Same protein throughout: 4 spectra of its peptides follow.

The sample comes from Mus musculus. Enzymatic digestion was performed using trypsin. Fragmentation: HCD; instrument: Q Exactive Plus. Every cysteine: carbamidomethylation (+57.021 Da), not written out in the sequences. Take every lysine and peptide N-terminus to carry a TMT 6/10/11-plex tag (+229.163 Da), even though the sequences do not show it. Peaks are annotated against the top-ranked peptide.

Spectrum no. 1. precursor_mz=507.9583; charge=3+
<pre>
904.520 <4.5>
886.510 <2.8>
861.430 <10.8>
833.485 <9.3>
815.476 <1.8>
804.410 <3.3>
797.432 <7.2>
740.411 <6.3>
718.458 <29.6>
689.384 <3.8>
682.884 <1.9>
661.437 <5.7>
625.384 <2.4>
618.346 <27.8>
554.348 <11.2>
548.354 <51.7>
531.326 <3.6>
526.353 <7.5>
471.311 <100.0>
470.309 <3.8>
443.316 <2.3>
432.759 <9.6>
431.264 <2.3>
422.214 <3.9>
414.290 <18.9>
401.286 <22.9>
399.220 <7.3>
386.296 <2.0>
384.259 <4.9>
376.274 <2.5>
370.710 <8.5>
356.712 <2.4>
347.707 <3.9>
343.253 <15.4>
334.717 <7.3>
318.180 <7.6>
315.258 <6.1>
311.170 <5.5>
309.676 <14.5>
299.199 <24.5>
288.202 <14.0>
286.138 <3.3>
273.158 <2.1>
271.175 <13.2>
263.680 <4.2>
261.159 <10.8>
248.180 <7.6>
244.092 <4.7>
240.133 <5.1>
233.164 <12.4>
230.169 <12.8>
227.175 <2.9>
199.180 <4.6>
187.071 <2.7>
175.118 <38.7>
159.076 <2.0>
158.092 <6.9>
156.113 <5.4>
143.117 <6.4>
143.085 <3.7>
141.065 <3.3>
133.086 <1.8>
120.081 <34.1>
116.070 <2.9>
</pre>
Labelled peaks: 175.118 y1 +R; 288.202 y2 +L; 401.286 y3 +L; 548.354 y4 +F; 661.437 y5 +L; 718.458 y6 +G; 833.485 y7 +D; 904.520 y8 +A; 343.253 b1 +L; 414.290 b2 +A; 471.311 b3 +G; 618.346 b4 +M(ox); 689.384 b5 +A; 804.410 b6 +D; 861.430 b7 +G; 158.092 y1-NH3; 271.175 y2-NH3; 384.259 y3-NH3; 531.326 y4-NH3; 815.476 y7-H2O; 886.510 y8-H2O; 554.348 b4-CH4SO; 625.384 b5-CH4SO; 740.411 b6-CH4SO; 797.432 b7-CH4SO; 315.258 a1; 386.296 a2; 443.316 a3; 159.076 internal-AD-CO; 187.071 internal-AD; 199.180 internal-LL-CO; 227.175 internal-LL; 233.164 internal-LF-CO; 244.092 internal-ADG; 261.159 internal-LF; 286.138 internal-DGL; 318.180 internal-GLF; 431.264 internal-GLFL; 120.081 immonium F; 230.169 cleaved tag
ID: LAGM(ox)ADGLFLLR
Confidence: 99%
Other possibilities: none close

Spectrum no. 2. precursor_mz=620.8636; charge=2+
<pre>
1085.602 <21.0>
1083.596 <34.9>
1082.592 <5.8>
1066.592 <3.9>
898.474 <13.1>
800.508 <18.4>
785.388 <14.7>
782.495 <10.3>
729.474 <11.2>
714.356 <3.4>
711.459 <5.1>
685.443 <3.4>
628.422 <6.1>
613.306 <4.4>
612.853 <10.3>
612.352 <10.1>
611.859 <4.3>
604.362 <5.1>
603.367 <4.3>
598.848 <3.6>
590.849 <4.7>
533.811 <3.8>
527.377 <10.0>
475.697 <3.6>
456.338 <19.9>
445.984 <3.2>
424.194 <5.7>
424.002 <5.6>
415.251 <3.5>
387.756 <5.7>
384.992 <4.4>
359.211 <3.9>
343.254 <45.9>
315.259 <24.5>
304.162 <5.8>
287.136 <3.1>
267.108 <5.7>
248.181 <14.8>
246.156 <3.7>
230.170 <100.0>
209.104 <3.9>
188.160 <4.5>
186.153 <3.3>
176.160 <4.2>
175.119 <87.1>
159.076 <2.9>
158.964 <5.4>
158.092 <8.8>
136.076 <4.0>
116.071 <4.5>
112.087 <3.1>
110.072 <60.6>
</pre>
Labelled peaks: 175.119 y1 +R; 304.162 y2 +E; 613.306 y5 +TAH; 714.356 y6 +T; 785.388 y7 +A; 898.474 y8 +I; 343.254 b1 +L; 456.338 b2 +I; 527.377 b3 +A; 628.422 b4 +T; 729.474 b5 +T; 800.508 b6 +A; 533.811 b8++ +HE; 158.092 y1-NH3; 287.136 y2-NH3; 424.194 y3-NH3; 711.459 b5-H2O; 782.495 b6-H2O; 315.259 a1; 611.859 parent-H2O++; 612.352 parent-NH3++; 209.104 internal-AH; 267.108 internal-HE; 110.072 immonium H; 112.087 immonium R-NH3; 230.170 cleaved tag; 612.853 parent-NH3++ M+1
ID: LIATTAHER
Confidence: 99%
Other possibilities: none close

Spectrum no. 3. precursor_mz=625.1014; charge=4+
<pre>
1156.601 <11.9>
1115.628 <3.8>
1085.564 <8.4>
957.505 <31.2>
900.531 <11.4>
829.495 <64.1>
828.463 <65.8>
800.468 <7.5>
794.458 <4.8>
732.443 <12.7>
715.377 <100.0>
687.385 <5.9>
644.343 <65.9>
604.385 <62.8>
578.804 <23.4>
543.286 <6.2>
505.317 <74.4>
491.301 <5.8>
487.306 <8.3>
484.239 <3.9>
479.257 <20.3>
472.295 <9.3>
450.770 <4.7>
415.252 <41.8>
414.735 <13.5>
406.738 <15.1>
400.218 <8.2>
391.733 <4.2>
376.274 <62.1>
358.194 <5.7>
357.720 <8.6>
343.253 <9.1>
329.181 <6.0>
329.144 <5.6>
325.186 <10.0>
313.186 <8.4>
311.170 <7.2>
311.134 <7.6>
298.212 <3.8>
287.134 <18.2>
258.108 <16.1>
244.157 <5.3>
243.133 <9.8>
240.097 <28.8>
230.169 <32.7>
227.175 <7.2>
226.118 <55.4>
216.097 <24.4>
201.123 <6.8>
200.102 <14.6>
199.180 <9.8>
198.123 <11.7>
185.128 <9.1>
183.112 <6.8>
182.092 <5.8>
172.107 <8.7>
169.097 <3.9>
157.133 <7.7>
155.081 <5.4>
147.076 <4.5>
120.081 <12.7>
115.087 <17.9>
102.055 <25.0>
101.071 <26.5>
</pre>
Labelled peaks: 376.274 y1 +K; 505.317 y2 +E; 604.385 y3 +V; 732.443 y4 +Q; 829.495 y5 +P; 415.252 y5++; 900.531 y6 +A; 450.770 y6++; 1115.628 y8 +SQ; 343.253 b1 +L; 472.295 b2 +E; 644.343 b4 +GD; 715.377 b5 +A; 828.463 b6 +L; 957.505 b7 +E; 1085.564 b8 +Q; 1156.601 b9 +A; 487.306 y2-H2O; 244.157 y2-H2O++; 357.720 y4-H2O++; 406.738 y5-NH3++; 687.385 a5; 800.468 a6; 157.133 internal-AL-CO; 169.097 internal-AP; 172.107 internal-QA-CO; 183.112 internal-IS-H2O; 185.128 internal-AL; 198.123 internal-PQ-CO; 199.180 internal-II-CO; 200.102 internal-QA; 201.123 internal-IS; 216.097 internal-SQ; 226.118 internal-PQ; 227.175 internal-II; 240.097 internal-EQ-H2O; 243.133 internal-LE; 258.108 internal-EQ; 287.134 internal-SQA; 298.212 internal-AII; 311.134 internal-EQA-H2O; 311.170 internal-ISQ-H2O; 313.186 internal-QAI; 325.186 internal-PQV; 329.144 internal-EQA; 329.181 internal-ISQ; 400.218 internal-ISQA; 101.071 immonium Q; 102.055 immonium E; 230.169 cleaved tag
ID: LEGDALEQAIISQAPQVEK
Confidence: 99%
Other possibilities: none close

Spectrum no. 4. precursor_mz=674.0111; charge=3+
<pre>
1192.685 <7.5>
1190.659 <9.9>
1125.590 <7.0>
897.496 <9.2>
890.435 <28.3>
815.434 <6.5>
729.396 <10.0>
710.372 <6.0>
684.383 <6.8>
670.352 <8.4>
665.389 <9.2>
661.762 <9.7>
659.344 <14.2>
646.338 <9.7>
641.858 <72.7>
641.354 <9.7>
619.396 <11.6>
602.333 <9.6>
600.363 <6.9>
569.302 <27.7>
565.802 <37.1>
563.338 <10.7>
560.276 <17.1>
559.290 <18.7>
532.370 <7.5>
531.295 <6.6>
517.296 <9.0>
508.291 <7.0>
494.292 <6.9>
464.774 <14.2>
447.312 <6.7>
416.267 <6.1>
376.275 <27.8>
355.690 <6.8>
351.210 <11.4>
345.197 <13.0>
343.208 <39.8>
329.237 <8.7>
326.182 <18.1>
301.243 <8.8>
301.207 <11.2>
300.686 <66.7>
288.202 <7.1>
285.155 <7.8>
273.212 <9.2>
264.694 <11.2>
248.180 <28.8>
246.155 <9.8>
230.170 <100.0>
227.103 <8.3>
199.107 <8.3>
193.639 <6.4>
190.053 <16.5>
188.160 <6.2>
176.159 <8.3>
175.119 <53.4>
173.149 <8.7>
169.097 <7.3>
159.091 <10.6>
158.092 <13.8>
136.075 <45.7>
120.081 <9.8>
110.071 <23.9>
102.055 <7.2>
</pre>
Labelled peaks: 175.119 y1 +R; 246.155 y2 +A; 343.208 y3 +P; 569.302 y5 +PE; 285.155 y5++; 670.352 y6 +T; 890.435 y8 +GY; 193.639 b1++ +R; 600.363 b3 +VD; 300.686 b3++; 351.210 b4++ +T; 464.774 b6++ +LN; 508.291 b7++ +S; 565.802 b8++ +D; 158.092 y1-NH3; 326.182 y3-NH3; 684.383 b4-NH3; 102.055 immonium E; 136.075 immonium Y; 230.170 cleaved tag
ID: RVDTLNSDGYTPEPAR
Confidence: 99%
Other possibilities: none close

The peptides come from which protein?
Tyrosine-protein kinase ZAP-70 (Zap70, P43404).

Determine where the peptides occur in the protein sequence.
LAGMADGLFLLR (26-37), LEGDALEQAIISQAPQVEK (133-151), LIATTAHER (152-160), RVDTLNSDGYTPEPAR (281-296).

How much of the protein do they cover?
Of 618 residues, they cover 56 (9%).